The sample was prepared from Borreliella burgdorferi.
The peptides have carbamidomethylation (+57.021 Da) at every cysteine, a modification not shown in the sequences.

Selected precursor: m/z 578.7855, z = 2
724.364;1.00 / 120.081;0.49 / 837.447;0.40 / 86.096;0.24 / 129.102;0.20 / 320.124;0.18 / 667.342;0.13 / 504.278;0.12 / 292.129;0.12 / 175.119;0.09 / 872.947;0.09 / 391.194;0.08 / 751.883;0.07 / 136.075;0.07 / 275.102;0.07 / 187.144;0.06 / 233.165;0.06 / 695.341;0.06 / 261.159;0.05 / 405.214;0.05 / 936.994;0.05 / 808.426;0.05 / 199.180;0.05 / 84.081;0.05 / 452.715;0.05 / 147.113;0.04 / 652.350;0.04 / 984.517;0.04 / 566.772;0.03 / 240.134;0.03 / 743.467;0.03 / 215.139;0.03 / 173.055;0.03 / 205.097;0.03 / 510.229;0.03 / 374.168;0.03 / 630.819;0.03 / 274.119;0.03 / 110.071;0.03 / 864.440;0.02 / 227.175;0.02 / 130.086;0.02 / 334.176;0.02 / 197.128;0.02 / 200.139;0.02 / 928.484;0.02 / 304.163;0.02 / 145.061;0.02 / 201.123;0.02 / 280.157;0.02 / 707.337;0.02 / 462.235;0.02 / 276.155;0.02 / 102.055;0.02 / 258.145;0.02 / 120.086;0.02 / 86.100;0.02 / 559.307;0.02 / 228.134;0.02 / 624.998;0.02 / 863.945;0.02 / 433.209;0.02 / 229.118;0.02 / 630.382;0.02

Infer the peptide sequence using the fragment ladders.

The precursor's neutral mass is 1155.556 Da, given m/z 578.7855 and charge 2+.

Series: y; read from: C-terminus; start: water plus a proton (19.018):
y1 175.119: +156.101 = R
y2 304.163: +129.044 = E
y3 391.194: +87.031 = S
y4 504.278: +113.084 = L/I
y5 667.342: +163.064 = Y
y6 724.364: +57.022 = G
y7 837.447: +113.083 = L/I
y8 984.517: +147.070 = F
Subtract the last y ion from the whole peptide (MH+): 172.05 = tentatively D + G, order unknown

Take a proton (1.007) as the start and read the b series from the N-terminus:
b2 173.055: +172.048 = tentatively D + G, order unknown
b3 320.124: +147.069 = F
b4 433.209: +113.085 = L/I

Together the steps give [172.048]FLGYLSER, with each open stretch written as its mass. L = Leu or Ile.

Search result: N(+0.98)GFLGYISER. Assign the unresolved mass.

Gap 172.048 -> N(+0.98)G (172.048)
Peptide mass: 1155.556 Da (calculated).

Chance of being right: 0.99
Explained peaks: 86.096 is Imm-L/I | 102.055 is Imm-E | 120.081 is Imm-F | 136.075 is Imm-Y | 145.061 is a2 | 173.055 is b2 | 175.119 is y1 | 201.123 is IS internal | 205.097 is GF internal | 233.165 is FL-CO internal | 261.159 is FL internal | 292.129 is a3 | 304.163 is y2 | 320.124 is b3 | 334.176 is y5^2+ | 374.168 is y3-NH3 | 391.194 is y3 | 405.214 is a4 | 433.209 is b4 | 504.278 is y4 | 667.342 is y5 | 707.337 is y6-NH3 | 724.364 is y6 | 837.447 is y7 | 984.517 is y8